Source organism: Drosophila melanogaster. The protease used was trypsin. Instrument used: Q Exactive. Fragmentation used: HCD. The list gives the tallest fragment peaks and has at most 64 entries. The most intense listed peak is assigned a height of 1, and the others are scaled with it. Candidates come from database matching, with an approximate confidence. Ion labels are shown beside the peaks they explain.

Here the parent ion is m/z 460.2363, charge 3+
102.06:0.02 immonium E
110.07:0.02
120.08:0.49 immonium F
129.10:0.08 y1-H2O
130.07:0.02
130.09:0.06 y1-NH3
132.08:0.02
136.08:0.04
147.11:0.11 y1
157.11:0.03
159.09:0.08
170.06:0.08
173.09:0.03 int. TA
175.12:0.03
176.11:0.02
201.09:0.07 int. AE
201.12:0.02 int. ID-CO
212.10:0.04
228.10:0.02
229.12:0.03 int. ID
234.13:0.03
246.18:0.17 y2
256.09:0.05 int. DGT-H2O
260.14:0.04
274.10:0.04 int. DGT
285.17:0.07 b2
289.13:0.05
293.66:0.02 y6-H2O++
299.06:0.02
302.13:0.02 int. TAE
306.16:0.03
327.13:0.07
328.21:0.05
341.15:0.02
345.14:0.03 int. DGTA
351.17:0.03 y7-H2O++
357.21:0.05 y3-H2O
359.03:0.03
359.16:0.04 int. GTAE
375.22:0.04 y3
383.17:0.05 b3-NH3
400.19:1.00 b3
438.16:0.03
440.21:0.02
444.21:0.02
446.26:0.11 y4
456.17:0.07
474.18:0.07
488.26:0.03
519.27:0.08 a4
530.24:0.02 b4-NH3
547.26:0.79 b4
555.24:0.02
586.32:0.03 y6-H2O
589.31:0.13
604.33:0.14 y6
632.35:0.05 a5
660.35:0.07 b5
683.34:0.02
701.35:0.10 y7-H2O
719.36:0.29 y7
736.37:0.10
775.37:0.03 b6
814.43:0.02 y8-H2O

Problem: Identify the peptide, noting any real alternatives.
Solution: RQDFIDGTAEVK (firm, 99%)